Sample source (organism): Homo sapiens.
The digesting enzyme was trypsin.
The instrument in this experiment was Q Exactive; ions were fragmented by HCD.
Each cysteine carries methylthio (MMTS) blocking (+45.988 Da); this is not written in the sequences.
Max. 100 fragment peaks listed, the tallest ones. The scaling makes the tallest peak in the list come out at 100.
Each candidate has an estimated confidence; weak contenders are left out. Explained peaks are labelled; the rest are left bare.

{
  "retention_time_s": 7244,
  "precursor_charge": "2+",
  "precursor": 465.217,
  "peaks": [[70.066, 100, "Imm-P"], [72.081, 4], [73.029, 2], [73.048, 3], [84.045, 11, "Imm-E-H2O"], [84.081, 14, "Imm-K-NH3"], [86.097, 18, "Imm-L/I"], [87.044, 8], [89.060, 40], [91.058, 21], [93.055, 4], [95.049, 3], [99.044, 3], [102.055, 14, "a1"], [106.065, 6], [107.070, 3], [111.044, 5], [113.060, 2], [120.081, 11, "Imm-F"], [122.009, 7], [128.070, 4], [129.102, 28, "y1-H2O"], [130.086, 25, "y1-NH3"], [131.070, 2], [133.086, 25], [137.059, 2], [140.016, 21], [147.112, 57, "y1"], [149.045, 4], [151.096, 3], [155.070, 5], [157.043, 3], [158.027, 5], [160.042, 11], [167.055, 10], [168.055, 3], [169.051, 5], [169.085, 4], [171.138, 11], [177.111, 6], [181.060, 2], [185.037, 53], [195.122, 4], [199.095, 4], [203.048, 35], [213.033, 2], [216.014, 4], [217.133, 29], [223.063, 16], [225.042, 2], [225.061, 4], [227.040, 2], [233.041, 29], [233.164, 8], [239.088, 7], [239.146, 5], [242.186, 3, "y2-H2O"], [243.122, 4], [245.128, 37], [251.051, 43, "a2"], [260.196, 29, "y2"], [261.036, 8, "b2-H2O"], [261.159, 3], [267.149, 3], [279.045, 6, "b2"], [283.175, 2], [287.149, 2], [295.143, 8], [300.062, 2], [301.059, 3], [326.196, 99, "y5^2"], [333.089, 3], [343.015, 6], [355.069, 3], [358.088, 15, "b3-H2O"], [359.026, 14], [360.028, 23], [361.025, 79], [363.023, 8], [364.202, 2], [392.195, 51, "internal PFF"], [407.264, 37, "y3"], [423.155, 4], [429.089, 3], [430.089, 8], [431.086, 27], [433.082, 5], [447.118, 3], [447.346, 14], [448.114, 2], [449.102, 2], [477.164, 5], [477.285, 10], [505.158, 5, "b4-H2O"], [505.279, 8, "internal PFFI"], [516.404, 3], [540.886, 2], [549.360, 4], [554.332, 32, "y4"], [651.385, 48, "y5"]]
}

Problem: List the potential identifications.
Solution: ECPFFIK, probability 99%

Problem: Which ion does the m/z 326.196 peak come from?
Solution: Peak m/z 326.196 -> y5^2: the last 5 residues (PFFIK), charge 2+.